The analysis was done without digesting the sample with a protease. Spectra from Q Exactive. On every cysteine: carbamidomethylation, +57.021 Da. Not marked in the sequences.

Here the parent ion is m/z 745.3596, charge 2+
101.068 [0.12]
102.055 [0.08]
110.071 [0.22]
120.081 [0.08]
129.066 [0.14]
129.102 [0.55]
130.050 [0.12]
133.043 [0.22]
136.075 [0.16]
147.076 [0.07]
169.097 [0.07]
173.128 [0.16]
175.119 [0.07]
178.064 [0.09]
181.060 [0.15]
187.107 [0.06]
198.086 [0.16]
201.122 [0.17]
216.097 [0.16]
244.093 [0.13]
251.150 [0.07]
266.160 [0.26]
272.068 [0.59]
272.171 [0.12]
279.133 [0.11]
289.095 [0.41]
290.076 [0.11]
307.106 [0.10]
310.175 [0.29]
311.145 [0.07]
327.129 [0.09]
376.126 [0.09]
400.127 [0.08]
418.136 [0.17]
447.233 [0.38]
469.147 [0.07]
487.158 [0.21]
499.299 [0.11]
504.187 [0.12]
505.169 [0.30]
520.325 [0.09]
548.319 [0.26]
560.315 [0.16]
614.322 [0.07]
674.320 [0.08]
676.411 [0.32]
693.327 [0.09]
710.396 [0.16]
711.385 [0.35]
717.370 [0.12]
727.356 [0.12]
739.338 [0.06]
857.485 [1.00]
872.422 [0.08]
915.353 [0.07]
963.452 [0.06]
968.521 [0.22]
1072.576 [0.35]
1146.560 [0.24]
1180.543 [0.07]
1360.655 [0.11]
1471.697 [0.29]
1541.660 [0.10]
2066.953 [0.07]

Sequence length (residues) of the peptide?
Number of residues: 12.

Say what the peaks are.
y_2 +KY at 310.175 | y_3 +H at 447.233 | y_4 +L at 560.315 | y_7 +PSL at 857.485 | y_9 +SQ at 1072.576 | y_11 +CQ at 1360.655 | b_1 +[+42.0106]-S at 130.050 | b_2 +C at 290.076 | b_3 +Q at 418.136 | b_4 +S at 505.169 | b_10 at 1180.543 | y_8-NH3 at 968.521 | b_2-H2O at 272.068 | b_3-H2O at 400.127 | b_4-H2O at 487.158 | a_1 at 102.055 | int SL-CO at 173.128 | int QS-H2O at 198.086 | int SL at 201.122 | int QS at 216.097 | int LH at 251.150 | int HK at 266.160 | int CQ at 289.095 | int CQS at 376.126 | int CQSQ at 504.187 | int PSLLH at 548.319 | int PSLLHK at 676.411 | imm(H) at 110.071 | imm(C(cam)) at 133.043 | imm(Y) at 136.075

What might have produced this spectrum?
  [+42.0106]-SCQSQPSLLHKY (very high, 99%)

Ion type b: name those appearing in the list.
b1, b2, b3, b4 and b10.

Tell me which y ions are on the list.
y2, y3, y4, y7, y9 and y11.